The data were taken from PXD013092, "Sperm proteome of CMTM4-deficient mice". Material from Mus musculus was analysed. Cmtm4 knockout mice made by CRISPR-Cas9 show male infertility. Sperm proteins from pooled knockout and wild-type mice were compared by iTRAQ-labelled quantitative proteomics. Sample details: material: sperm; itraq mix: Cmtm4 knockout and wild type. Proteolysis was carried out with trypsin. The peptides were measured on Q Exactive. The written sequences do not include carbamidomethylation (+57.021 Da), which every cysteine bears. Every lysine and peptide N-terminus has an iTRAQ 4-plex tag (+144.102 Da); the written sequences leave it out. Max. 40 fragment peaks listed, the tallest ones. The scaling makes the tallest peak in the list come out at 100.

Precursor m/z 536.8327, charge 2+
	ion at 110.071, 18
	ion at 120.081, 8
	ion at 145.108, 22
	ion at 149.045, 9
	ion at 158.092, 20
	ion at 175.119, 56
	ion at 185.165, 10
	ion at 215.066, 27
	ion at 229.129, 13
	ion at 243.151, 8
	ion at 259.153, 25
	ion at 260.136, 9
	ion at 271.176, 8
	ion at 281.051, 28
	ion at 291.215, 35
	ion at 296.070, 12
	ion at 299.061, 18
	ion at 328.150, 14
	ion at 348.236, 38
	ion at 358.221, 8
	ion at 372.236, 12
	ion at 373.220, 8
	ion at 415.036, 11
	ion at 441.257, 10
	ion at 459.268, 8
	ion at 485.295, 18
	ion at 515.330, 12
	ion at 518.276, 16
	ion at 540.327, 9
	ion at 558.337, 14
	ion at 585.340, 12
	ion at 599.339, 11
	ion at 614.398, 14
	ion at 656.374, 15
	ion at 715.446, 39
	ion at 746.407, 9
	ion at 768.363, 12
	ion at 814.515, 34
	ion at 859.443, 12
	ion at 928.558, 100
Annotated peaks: {"145.11": "cleaved tag", "158.09": "y1-NH3", "175.12": "y1", "259.15": "b1", "271.18": "y2-NH3", "358.22": "b2", "441.26": "b3-H2O", "459.27": "b3", "515.33": "y4", "540.33": "b4-H2O", "558.34": "b4", "614.40": "y5", "715.45": "y6", "814.52": "y7"}
Sequences that fit:
  NVTVVQLR	0.99
Mods: only the fixed ones
Precursor mass error: -1.3 ppm
Intensity explained: 37%
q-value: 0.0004
From protein: Glyceraldehyde-3-phosphate dehydrogenase, testis-specific (Gapdhs, Q64467)
Species: Mus musculus
Specificity: one end was not made by the enzyme